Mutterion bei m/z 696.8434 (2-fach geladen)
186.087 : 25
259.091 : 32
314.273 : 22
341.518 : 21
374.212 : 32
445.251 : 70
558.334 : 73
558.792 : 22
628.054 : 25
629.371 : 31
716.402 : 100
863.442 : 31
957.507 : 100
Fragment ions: y4 at 374.212 | y5 +A at 445.251 | y6 +I at 558.334 | y7 +A at 629.371 | y8 +S at 716.402 | y9 +M[+15.9949] at 863.442 | b2 +EE at 259.091 | y11-CH4SO at 957.507 | y12-H2O^2+ at 558.792
Proposed peptide: EELGTM[+15.9949]SAIAGAAR
Confidence in the match: very high, 99%
Lower-ranked matches: none
PTMs: oxidation on M6 | Chemical formula: C56H97N17O22S | Monoisotopic mass: 1391.6715 Da | Mass error: +0.6 ppm | Explained intensity: 84% | Backbone bonds with an ion: 7 of 13 | Specificity: one end was not made by the enzyme | Residues the ladder does not order: L3-T5, G11-R14

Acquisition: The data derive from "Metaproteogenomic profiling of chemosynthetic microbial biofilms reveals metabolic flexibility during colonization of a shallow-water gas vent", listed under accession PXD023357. The sample: organism: microbial mat metagenome (Epsilon- and Gammaproteobacteria); material: filamentous microbial biofilm; setting: shallow-water marine gas vent, about 3 m depth; extract: total protein, Laemmli buffer and urea, in-gel trypsin digest; method: label-free nanoLC-MS/MS, C18, Q Exactive HF, data-dependent acquisition. Proteins were subjected to digestion with trypsin.